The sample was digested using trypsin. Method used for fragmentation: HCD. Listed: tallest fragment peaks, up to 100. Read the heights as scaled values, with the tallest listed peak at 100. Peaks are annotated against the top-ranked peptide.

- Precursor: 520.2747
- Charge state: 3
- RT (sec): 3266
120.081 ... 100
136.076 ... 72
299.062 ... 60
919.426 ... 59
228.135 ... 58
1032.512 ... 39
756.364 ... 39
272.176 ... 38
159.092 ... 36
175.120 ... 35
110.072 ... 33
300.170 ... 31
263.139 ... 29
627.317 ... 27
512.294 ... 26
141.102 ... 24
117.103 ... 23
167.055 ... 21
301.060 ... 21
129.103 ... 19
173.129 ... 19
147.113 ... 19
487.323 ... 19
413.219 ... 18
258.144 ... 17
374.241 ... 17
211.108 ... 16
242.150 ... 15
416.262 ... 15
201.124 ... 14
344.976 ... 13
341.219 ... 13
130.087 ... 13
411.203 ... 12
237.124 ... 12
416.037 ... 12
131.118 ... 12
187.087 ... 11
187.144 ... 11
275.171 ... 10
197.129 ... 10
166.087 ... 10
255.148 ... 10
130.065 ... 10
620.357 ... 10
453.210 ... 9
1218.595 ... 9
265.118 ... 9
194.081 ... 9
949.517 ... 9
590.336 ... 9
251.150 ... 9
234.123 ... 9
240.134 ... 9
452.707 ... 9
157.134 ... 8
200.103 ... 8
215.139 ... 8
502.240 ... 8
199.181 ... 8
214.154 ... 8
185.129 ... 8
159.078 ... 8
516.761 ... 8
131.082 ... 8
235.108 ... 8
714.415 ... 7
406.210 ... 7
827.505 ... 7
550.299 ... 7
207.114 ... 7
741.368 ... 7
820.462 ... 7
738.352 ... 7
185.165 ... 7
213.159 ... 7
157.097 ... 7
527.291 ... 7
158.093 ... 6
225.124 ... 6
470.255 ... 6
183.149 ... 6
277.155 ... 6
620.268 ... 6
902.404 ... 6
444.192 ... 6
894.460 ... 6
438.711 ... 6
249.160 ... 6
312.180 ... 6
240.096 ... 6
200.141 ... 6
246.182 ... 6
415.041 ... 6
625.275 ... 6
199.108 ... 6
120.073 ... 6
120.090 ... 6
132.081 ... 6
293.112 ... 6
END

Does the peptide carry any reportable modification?
The answer is no.

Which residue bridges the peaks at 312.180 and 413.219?
Measured gap 101.039 versus residue mass 101.048: a match to threonine (T).

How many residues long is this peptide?
A total of 12 residues.

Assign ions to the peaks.
y1+ +R: 175.120
y2+ +H: 312.180
y3+ +T: 413.219
y3++: 207.114
y4+ +V: 512.294
y5+ +D: 627.317
y6+ +E: 756.364
y7+ +Y: 919.426
y8+ +L: 1032.512
y8++: 516.761
y9+ +W: 1218.595
b2+ +VQ: 228.135
b3+ +I: 341.219
b4+ +W: 527.291
y1-NH3+: 158.093
y6-H2O+: 738.352
y7-NH3+: 902.404
b2-NH3+: 211.108
a2+: 200.141
int. DVTH: 453.210
immonium H: 110.072
immonium Y: 136.076
immonium W: 159.092

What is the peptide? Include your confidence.
1) VQIWLYEDVTHR: very strong, 99%

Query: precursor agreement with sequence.
The theoretical m/z is 520.2719, which gives an error of +5.3 ppm.

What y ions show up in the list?
y1, y2, y3, y4, y5, y6, y7, y8 and y9.

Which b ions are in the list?
b2, b3 and b4.

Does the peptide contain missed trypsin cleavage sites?
No missed sites.